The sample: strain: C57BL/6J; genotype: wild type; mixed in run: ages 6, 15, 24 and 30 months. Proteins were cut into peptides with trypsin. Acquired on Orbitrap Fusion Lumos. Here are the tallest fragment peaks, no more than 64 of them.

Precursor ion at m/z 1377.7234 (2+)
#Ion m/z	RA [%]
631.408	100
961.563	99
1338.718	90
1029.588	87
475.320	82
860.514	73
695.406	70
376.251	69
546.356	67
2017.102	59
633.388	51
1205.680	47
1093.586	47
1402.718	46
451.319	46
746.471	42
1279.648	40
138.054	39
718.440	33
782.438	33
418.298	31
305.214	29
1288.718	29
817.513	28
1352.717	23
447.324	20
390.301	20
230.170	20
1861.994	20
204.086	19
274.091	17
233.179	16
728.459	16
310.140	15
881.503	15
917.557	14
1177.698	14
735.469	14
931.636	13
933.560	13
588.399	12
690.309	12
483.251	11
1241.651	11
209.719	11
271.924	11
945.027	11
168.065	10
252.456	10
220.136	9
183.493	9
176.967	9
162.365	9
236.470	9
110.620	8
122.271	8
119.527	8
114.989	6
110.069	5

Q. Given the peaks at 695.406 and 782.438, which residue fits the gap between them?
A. The observed gap, 87.032, agrees with the residue mass of serine (S), 87.032.

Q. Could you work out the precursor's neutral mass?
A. 2753.432 Da [(m/z − 1.00728) × 2].

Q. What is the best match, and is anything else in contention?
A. [TMTpro]-AVASLNTPFM[Oxidation]PPDPDVSPM[Oxidation]K[TMTpro]
Chance of being right: 99%
Next best: n/a

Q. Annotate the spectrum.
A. y3-CH4SO 631.408, b7 961.563, y10-CH4SO 1338.718, y7-CH4SO 1029.588, b2 475.320, b6 860.514, y3 695.406, b1 376.251, b3 546.356, b4 633.388, b9 1205.680, y7 1093.586, y10 1402.718, y1 451.319, b5 746.471, y4-CH4SO 718.440, y4 782.438, tag ion 305.214, b10-CH4SO 1288.718, y5-CH4SO 817.513, b10 1352.717, a2 447.324, b5-H2O 728.459, internal PPD 310.140, y5 881.503

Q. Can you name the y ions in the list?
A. y1, y3, y4, y5, y7 and y10.

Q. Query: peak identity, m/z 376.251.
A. Ion: b1. m/z: 376.251. Corresponds to the first residue (A), charge 1+.